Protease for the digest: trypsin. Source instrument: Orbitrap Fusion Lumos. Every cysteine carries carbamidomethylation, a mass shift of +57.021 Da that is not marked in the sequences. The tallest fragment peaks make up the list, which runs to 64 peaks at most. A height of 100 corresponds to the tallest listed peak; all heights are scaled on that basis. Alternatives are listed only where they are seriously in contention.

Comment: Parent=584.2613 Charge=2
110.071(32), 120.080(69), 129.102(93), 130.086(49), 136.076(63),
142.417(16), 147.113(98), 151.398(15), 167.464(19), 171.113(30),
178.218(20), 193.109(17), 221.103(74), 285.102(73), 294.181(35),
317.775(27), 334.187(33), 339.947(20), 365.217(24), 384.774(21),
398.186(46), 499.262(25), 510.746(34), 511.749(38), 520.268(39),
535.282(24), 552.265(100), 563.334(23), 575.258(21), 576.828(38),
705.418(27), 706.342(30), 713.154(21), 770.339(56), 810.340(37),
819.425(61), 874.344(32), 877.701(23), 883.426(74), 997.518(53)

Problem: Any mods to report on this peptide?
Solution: Yes, the following: oxidation on M1 and oxidation on M4.

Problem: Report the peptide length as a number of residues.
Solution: Its length is 9 residues.

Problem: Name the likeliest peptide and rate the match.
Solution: M(+15.99)HIM(+15.99)EEAFK
Estimated probability: 0.99

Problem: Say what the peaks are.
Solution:
147.11: y1
294.18: y2
365.22: y3
770.34: y6
883.43: y7
510.75: y8²⁺
285.10: b2
398.19: b3
874.34: b7
129.10: y1-H2O
130.09: y1-NH3
706.34: y6-CH4SO
819.43: y7-CH4SO
221.10: b2-CH4SO
334.19: b3-CH4SO
810.34: b7-CH4SO
552.27: precursor-CH4SO²⁺
575.26: precursor-H2O²⁺
110.07: imm(H)
120.08: imm(F)

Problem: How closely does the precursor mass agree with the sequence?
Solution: Referenced to the computed m/z of 584.2623, the error is -1.7 ppm.